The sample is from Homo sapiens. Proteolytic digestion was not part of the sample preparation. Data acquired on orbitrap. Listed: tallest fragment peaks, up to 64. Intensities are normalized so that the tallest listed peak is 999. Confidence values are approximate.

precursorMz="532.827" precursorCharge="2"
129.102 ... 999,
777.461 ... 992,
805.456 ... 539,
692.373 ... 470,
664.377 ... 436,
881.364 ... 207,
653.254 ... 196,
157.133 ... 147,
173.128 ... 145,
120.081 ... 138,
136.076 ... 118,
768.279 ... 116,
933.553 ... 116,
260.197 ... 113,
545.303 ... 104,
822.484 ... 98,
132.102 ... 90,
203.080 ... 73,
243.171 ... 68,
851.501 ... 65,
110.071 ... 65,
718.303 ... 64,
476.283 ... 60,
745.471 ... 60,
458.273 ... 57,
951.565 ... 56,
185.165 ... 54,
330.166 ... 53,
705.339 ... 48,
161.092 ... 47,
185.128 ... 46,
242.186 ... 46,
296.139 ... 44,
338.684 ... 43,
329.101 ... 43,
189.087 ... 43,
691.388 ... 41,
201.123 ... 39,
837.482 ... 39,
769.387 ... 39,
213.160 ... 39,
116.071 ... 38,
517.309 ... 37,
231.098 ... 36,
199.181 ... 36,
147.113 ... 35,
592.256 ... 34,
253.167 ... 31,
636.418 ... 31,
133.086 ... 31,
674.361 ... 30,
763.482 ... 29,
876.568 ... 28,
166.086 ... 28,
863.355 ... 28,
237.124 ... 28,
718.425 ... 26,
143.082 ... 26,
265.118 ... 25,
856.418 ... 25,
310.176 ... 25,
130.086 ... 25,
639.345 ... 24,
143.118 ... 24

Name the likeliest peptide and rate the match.
STIRSFLKL (confidence 99%)

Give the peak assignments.
120.081 imm F, 132.102 y1, 161.092 a2, 189.087 b2, 242.186 y2-H2O, 243.171 y2-NH3, 260.197 y2, 458.273 b4, 517.309 a5, 545.303 b5, 664.377 a6, 674.361 b6-H2O, 692.373 b6, 745.471 y6-H2O, 763.482 y6, 777.461 a7, 805.456 b7, 876.568 y7, 933.553 b8